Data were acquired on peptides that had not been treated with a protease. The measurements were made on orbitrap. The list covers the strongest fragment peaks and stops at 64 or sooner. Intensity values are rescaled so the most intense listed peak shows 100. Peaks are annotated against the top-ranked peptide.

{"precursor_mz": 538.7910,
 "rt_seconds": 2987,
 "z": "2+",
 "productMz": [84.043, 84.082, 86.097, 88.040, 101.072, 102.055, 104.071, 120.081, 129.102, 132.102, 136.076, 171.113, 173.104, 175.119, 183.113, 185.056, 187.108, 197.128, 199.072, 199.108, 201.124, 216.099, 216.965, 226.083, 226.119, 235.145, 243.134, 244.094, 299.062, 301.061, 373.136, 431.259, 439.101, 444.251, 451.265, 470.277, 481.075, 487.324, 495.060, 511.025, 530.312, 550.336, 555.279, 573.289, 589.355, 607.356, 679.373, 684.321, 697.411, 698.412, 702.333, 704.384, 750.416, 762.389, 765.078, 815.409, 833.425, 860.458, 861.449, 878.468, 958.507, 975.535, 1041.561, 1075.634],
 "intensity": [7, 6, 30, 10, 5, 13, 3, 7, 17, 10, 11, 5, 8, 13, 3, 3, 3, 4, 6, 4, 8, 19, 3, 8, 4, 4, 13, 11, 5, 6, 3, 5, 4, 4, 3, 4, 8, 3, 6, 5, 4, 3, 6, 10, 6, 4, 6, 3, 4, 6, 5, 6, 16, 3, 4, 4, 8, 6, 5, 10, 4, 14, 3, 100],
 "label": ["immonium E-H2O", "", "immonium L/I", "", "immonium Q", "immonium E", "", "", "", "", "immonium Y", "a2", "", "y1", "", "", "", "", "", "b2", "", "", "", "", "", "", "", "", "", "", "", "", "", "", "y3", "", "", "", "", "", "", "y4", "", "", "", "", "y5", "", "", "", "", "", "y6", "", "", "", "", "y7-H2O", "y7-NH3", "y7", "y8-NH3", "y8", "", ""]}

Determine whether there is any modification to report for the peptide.
Negative.

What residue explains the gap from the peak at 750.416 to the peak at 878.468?
The separation is 128.052, consistent with glutamine (Q) at residue mass 128.059.

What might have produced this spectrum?
TPQAEVYLR
Conf.: confident

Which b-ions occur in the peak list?
b2.

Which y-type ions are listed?
y1, y3, y4, y5, y6, y7 and y8.